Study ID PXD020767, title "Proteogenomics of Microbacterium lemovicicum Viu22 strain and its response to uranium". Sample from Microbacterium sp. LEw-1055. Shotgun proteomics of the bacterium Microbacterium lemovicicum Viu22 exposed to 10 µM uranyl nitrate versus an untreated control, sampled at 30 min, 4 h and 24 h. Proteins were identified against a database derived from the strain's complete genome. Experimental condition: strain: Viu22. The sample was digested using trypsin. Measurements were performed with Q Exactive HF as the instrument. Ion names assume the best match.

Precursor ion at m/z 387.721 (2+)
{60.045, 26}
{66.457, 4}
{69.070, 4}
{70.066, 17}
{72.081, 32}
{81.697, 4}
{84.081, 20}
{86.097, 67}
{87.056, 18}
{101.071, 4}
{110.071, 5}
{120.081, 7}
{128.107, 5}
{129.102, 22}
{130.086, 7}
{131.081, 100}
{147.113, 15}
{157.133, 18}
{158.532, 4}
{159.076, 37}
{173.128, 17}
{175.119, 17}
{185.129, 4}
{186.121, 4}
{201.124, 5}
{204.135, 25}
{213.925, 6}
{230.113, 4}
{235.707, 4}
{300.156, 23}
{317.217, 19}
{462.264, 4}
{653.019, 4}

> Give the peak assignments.
y1 +K: 147.113
y2 +G: 204.135
y3 +L: 317.217
b2 +SA: 159.076
b3 +A: 230.113
y1-H2O: 129.102
y1-NH3: 130.086
a1: 60.045
a2: 131.081
internal AL-CO: 157.133
internal AL: 185.129
internal ALD: 300.156
imm K-NH3: 84.081
imm L/I: 86.097

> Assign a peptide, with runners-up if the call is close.
SAALDLGK
Confidence in the match: 99%
Other contenders: none close

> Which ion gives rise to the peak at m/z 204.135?
The signal at m/z 204.135 is annotated y2: the last 2 residues (GK), charge 1+.

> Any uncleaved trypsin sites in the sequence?
No missed sites.